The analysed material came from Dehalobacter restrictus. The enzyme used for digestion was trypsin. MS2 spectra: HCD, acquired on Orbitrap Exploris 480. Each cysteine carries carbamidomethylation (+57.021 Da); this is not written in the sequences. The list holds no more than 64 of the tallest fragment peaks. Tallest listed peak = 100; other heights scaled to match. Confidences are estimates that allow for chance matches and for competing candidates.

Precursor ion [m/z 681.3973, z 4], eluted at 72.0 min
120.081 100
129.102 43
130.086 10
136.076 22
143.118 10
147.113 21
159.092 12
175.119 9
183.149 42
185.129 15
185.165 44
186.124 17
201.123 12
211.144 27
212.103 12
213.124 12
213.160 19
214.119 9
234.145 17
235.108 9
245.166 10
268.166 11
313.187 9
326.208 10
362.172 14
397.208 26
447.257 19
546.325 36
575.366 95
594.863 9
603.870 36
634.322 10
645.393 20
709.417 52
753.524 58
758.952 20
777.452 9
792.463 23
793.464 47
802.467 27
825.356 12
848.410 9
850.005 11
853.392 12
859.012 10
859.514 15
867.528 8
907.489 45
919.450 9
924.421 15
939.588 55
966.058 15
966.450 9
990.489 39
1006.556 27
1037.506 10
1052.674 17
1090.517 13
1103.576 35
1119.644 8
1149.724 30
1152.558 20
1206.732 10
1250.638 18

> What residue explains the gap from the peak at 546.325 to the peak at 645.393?
The gap equals 99.068 and corresponds to valine (V), which has a residue mass of 99.068.

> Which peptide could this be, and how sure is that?
GKLNGLAVRVPTPNVSLVDFVVNVSK
How sure: 99%

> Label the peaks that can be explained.
120.081 [imm(F)], 709.417 [b14++], 793.464 [b16-H2O++], 907.489 [y8], 129.102 [y1-H2O], 546.325 [y5], 603.870 [b12++], 1006.556 [y9], 802.467 [b16++], 792.463 [y7], 147.113 [y1], 758.952 [b15++], 645.393 [y6], 447.257 [y4], 186.124 [b2], 234.145 [y2], 859.514 [b17++ M+1], 966.058 [b19++], 362.172 [int. VDF], 850.005 [b17-H2O++], 130.086 [y1-NH3], 859.012 [b17++], 1206.732 [b12], 313.187 [int. VVN], 594.863 [b12-H2O++], 1119.644 [y10]

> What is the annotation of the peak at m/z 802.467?
The identity of the m/z 802.467 peak is b16++: the first 16 residues (GKLNGLAVRVPTPNVS), charge 2+.

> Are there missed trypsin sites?
Yes, 2: after K2 and R9.

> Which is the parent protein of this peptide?
Glyceraldehyde-3-phosphate dehydrogenase (gap, A0A857DIQ6), residues 226 to 251.

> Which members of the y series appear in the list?
y1, y2, y4, y5, y6, y7, y8, y9 and y10.